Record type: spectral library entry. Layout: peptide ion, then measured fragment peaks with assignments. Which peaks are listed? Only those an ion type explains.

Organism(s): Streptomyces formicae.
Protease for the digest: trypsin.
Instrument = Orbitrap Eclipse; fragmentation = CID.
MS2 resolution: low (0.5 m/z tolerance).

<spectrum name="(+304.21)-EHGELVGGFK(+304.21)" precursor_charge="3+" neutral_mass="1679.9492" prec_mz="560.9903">
<mz_values>379.16 435.73 451.33 485.27 513.74 542.21 598.37 615.81 655.34 712.43 713.45 811.47 812.35</mz_values>
<intensity_values>33 98 40 73 45 37 20 30 26 100 22 19 6</intensity_values>
<ann>"b4^2+" "b5^2+" "y1" "b6^2+" "b7^2+" "b8^2+" "y2" "b9^2+" "y3" "y4" "y4 isotope" "y5" "y5 isotope"</ann>
</spectrum>
Probability: 99%

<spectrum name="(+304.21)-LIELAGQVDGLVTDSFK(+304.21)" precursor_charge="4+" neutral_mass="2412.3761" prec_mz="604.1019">
<mz_values>418.25 451.35 452.30 564.89 586.30 598.40 643.60 660.39 661.39 692.87 707.47 756.99 773.49 785.39 807.56 844.48 908.50</mz_values>
<intensity_values>6 100 15 28 95 11 32 54 9 5 12 18 7 13 6 6 6</intensity_values>
<ann>"b1" "y1" "y1 isotope" "b8^2+" "y8^2+" "y2" "y9^2+" "b3" "b3 isotope" "y10^2+" "b11^2+" "y11^2+ or b12^2+" "b4" "y12^2+" "b13^2+" "b5" "b15^2+"</ann>
</spectrum>
Probability: 99%